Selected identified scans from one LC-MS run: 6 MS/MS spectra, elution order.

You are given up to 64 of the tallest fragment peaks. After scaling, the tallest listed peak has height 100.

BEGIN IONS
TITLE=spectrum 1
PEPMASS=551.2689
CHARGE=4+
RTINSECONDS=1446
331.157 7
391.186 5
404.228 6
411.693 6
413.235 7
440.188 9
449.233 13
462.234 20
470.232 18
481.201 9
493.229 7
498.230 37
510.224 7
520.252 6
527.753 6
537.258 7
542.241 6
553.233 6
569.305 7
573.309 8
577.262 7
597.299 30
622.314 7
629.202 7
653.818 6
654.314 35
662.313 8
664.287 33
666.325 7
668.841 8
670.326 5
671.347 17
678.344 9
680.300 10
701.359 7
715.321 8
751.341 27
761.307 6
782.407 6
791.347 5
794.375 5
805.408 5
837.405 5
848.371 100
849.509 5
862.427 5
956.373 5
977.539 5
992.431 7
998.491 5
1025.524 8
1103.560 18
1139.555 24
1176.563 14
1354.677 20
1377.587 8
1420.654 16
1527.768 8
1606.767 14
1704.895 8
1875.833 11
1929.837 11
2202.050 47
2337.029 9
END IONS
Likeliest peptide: RDPEVGKDELSKPSSDAESR, 99%
Modifications: none | Theoretical neutral mass: 2201.0560 Da | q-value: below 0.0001 | Protein's organism: Homo sapiens
Matched peaks: 391.186 y3 | 449.233 b8^2 | 462.234 y4 | 470.232 a4 | 481.201 b4-NH3 | 498.230 b4 | 569.305 a5 | 577.262 y5 | 597.299 b5 | 654.314 b6 | 664.287 y6 | 668.841 b12-H2O^2 | 782.407 b7 | 794.375 y15-H2O^2 | 848.371 y8 | 862.427 b16-NH3^2 | 1139.555 b10 | 1176.563 y11 | 1354.677 b12 | 1420.654 y13 | 2202.050 p

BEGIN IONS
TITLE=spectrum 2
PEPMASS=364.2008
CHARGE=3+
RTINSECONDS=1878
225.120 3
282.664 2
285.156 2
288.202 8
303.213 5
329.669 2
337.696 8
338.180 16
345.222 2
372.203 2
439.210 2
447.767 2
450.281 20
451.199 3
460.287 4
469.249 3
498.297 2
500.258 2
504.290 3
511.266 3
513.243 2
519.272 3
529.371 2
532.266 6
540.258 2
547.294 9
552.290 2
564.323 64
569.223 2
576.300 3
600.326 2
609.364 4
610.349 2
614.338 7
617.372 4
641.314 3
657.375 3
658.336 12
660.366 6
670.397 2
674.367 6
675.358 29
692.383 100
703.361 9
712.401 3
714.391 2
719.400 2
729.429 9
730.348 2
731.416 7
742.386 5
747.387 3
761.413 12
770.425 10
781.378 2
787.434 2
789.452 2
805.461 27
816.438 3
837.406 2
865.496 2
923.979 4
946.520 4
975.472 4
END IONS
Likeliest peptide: EGVIQNFKR, 99%
Modifications: none | Theoretical neutral mass: 1089.5931 Da | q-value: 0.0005 | Protein's organism: Homo sapiens
Matched peaks: 282.664 y4^2 | 303.213 y2 | 338.180 y5-NH3^2 | 450.281 y3 | 547.294 y4-NH3 | 564.323 y4 | 641.314 b6 | 675.358 y5-NH3 | 692.383 y5 | 805.461 y6

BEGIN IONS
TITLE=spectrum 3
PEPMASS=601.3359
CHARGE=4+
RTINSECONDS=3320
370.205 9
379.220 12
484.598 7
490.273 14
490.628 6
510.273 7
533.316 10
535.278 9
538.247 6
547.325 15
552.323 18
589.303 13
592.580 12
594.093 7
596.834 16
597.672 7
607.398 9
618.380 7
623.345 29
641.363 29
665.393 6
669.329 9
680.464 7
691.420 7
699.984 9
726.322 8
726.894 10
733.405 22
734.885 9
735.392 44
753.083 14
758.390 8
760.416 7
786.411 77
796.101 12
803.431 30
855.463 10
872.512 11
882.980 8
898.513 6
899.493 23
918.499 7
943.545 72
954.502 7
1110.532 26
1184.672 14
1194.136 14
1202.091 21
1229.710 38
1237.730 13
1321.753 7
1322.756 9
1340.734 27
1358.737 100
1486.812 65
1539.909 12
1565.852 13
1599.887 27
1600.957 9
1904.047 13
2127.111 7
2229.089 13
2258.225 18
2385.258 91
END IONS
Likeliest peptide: QQIKAAYLQETGKPLDETLKK, 90%
Modifications: none | Theoretical neutral mass: 2401.3217 Da | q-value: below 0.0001 | Protein's organism: Homo sapiens
Matched peaks: 370.205 b3 | 552.323 b5-NH3 | 596.834 p-H2O^4 | 618.380 y5 | 623.345 b6-NH3 | 733.405 y6 | 735.392 y13-NH3^2 | 786.411 b7-NH3 | 803.431 b7 | 898.513 b8-H2O | 899.493 b8-NH3 | 943.545 y8 | 1229.710 y11 | 1340.734 y12-H2O | 1358.737 y12 | 1486.812 y13 | 1599.887 y14

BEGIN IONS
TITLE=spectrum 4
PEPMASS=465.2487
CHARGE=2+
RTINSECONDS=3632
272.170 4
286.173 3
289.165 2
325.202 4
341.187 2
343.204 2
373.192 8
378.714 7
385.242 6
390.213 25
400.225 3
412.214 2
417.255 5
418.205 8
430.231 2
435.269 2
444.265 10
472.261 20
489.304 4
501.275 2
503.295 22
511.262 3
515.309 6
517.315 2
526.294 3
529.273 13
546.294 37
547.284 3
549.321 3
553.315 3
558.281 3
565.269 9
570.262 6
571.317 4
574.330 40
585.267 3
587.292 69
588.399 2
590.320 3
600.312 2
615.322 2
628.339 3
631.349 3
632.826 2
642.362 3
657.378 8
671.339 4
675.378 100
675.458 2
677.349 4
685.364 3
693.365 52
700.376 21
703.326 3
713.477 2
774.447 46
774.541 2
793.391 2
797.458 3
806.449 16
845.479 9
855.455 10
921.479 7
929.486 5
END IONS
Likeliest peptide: MLGAVEGPR, 90%
Modifications: none | Theoretical neutral mass: 928.4800 Da | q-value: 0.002 | Protein's organism: Homo sapiens
Matched peaks: 272.170 y2 | 373.192 b4 | 444.265 a5 | 472.261 b5 | 628.339 y6 | 685.364 y7 | 929.486 p
Probable co-eluting peptide: RAPFDLFENRK, charge 3, m/z 464.91; its peaks: 417.255 y3 | 587.292 b5 | 693.365 y5 | 700.376 b6 | 806.449 y6 | 921.479 y7

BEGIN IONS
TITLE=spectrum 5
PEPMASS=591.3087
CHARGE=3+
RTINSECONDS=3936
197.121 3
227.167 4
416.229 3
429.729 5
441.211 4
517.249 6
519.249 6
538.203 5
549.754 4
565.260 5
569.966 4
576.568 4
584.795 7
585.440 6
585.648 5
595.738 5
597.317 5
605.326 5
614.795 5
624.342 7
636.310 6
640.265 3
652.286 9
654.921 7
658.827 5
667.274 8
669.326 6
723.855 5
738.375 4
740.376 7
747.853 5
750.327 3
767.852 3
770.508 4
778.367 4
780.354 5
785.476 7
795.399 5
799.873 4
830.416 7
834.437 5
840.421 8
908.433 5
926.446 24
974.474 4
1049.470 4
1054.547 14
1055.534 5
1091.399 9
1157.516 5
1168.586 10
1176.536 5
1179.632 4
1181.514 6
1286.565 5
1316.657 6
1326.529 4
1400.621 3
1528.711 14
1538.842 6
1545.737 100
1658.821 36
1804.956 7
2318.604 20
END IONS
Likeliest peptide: LLTEFNKSTDAYELK, 90%
Modifications: none | Theoretical neutral mass: 1770.9040 Da | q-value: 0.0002
Matched peaks: 584.795 y10^2 | 605.326 y5-H2O | 738.375 y6 | 747.853 b13-H2O^2 | 908.433 y8-H2O | 926.446 y8 | 1054.547 y9 | 1168.586 y10 | 1528.711 y13-NH3 | 1545.737 y13 | 1658.821 y14

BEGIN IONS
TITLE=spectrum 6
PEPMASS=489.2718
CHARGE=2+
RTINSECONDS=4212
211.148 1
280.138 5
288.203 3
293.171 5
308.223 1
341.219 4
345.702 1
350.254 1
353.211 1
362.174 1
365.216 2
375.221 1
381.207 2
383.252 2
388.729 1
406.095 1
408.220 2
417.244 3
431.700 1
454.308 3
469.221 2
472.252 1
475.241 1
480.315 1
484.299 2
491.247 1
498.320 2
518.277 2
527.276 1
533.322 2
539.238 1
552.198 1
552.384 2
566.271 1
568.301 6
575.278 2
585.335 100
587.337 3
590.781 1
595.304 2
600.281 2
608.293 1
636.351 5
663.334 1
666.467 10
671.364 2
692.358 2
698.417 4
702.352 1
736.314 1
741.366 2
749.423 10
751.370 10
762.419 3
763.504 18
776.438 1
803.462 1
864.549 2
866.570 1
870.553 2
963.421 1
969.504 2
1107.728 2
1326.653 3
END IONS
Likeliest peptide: (-17.03)-QAPIPAELR, 95%
Modifications: cyclisation to pyroglutamate on the N-terminus | Theoretical neutral mass: 976.5342 Da | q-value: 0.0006 | Protein's organism: Homo sapiens
Matched peaks: 288.203 y2 | 293.171 y5^2 | 417.244 y3 | 472.252 b5-H2O | 585.335 y5 | 698.417 y6

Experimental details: Organism: Homo sapiens. The study examines protein persulfidation and total proteome changes in esophageal epithelium across healthy squamous, reflux-exposed (GERD) and metaplastic (Barrett's esophagus) tissue from patients. Experimental models altering hydrogen sulfide levels are also used. Recorded for this sample: material: esophageal biopsy. Proteolysis was carried out with trypsin. Mass spectrometer: timsTOF Pro 2.